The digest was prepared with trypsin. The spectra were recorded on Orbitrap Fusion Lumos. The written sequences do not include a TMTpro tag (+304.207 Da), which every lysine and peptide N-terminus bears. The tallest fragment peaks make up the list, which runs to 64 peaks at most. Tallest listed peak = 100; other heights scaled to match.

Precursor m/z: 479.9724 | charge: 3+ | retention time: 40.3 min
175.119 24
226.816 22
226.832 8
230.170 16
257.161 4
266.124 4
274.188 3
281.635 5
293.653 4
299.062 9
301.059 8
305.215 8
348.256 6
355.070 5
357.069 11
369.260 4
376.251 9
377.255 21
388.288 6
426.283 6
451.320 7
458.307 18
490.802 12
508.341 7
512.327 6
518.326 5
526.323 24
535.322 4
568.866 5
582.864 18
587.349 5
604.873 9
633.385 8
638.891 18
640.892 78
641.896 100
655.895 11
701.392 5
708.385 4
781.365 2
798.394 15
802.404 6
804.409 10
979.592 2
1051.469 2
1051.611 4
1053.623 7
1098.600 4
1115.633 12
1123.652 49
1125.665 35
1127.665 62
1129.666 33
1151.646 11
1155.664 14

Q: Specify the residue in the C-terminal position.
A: Residue: arginine (R).

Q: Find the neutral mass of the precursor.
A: Take the m/z, subtract 1.00728, multiply what remains by 3, and you get 1436.895 Da.

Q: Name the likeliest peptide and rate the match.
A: KNEALVR
Confidence in the match: 98%

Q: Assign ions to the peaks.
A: y_1 at 175.119, y_2-NH3 at 257.161, y_2 at 274.188, cleaved tag at 305.215, b_1 2+ at 369.260, b_2 2+ at 426.283, y_4 at 458.307, b_3 2+ at 490.802, b_4 2+ at 526.323, b_5 2+ at 582.864, y_5 at 587.349, y_6 at 701.392